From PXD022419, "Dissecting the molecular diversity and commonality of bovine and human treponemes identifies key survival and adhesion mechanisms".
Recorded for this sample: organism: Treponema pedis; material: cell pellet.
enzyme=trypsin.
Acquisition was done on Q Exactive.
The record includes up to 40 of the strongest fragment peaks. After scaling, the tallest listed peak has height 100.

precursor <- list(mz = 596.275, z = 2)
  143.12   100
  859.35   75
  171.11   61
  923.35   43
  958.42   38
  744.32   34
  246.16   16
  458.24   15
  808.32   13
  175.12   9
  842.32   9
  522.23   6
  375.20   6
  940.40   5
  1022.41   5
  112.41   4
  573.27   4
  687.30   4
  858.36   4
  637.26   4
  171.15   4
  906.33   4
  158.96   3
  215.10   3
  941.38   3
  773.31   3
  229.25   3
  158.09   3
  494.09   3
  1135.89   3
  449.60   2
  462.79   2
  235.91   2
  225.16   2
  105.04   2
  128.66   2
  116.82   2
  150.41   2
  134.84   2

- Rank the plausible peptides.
  1) AVVNGNDM[Oxidation]EAR | near certain, 99%

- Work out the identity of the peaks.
  175.12 [y1 +R], 246.16 [y2 +A], 375.20 [y3 +E], 522.23 [y4 +M[Oxidation]], 637.26 [y5 +D], 808.32 [y7 +GN], 171.11 [b2 +AV], 158.09 [y1-NH3], 458.24 [y4-CH4SO], 744.32 [y7-CH4SO], 143.12 [a2]